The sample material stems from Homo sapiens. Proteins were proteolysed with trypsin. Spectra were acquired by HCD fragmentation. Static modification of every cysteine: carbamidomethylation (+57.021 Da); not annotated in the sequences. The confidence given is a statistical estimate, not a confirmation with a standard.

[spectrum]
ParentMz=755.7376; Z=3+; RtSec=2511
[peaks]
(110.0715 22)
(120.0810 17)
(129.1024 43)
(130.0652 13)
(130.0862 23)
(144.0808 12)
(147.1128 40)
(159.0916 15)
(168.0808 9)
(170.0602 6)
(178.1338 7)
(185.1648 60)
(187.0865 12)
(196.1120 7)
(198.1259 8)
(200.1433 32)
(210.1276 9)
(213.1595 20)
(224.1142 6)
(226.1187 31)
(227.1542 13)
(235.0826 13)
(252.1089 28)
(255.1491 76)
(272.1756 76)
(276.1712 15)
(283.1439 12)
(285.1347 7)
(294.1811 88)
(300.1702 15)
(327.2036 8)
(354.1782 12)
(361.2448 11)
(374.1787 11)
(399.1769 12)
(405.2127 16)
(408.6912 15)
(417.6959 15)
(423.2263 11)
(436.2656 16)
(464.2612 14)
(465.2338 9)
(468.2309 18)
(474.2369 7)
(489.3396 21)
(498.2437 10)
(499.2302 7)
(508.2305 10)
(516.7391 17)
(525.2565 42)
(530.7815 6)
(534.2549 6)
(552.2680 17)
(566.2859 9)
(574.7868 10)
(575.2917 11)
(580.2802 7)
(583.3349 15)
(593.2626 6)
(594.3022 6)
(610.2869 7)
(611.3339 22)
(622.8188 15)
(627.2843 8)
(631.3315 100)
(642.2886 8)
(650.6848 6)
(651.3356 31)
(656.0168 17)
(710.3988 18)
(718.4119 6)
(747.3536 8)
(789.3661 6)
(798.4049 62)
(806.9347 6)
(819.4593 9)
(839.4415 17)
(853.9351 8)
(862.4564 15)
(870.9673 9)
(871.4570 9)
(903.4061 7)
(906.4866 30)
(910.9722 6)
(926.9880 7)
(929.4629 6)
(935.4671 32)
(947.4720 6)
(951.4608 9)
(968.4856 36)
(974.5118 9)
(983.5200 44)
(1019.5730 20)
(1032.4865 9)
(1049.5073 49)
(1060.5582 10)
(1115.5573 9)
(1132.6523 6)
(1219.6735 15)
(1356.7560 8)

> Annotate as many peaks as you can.
y1 +K at 147.11, y3 +TI at 361.24, y4 +K at 489.34, y6 +ND at 718.41, y7 +T at 819.46, y8 +S at 906.49, y9 +L at 1019.57, y10 +L at 1132.65, y11 +S at 1219.67, y12 +H at 1356.76, y15++ +NAA at 806.93, y16++ +Q at 870.97, y18++ +PQ at 983.52, y18+++ at 656.02, b2 +WL at 300.17, y1-H2O at 129.10, y1-NH3 at 130.09, y16-NH3++ at 862.46, y18-H2O++ at 974.51, a2 at 272.18, int(PQQ) at 354.18, immonium H at 110.07, immonium W at 159.09

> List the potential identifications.
WLPQQNAAHSLLSTNDKTIK, secure